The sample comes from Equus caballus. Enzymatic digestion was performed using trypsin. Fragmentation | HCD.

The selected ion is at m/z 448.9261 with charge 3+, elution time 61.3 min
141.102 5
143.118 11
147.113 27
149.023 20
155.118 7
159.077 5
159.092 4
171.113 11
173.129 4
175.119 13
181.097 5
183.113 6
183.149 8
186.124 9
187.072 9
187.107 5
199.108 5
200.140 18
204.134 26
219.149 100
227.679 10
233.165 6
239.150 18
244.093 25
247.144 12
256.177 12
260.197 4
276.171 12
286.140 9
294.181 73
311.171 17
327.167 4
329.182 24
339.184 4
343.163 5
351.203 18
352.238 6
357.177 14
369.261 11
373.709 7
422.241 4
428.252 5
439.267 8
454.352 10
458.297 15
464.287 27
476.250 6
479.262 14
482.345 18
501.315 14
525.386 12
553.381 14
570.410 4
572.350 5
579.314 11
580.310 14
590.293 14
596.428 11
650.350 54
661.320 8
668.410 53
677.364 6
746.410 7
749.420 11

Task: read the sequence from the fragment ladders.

Taking the precursor at m/z 448.9261 with its charge of 3+, we get a neutral mass of 1343.756 Da.

y ladder, read from the C-terminal end, beginning with water plus a proton (19.018):
y1 147.113: +128.095 = K
y2 204.134: +57.021 = G
y3 351.203: +147.069 = F
y4 422.241: +71.038 = A
y5 479.262: +57.021 = G
y6 580.310: +101.048 = T
y7 677.364: +97.054 = P
How far from the last y ion to MH+? 667.40 = a stretch of undetermined residues

In the b series, reading runs from the N-terminus and begins at a proton (1.007):
b2 256.177: +255.170 = maybe R + V; order not shown
b3 369.261: +113.084 = L/I
b4 482.345: +113.084 = L/I
b5 553.381: +71.036 = A
b6 668.410: +115.029 = D

From these steps alone: [255.170 Da]LLADPTGAFGK. L is written for L/I.

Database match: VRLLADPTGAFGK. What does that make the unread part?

VR weighs 255.170, for the gap of 255.170.
The peptide's calculated mass is 1343.756 Da.

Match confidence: 99%
What each peak is:
147.11: y1+
204.13: y2+
351.20: y3+
422.24: y4+
479.26: y5+
580.31: y6+
677.36: y7+
339.18: y7++
256.18: b2+
369.26: b3+
482.35: b4+
553.38: b5+
668.41: b6+
186.12: y2-H2O+
187.11: y2-NH3+
239.15: b2-NH3+
352.24: b3-NH3+
233.17: b4-NH3++
454.35: a4+
525.39: a5+
327.17: internal-PTGA
Probably mixed in: FVADGIFK (2+, m/z 448.75): b2+ 247.14, y2+ 294.18, y4+ 464.29, y5+ 579.31, y6+ 650.35, y7+ 749.42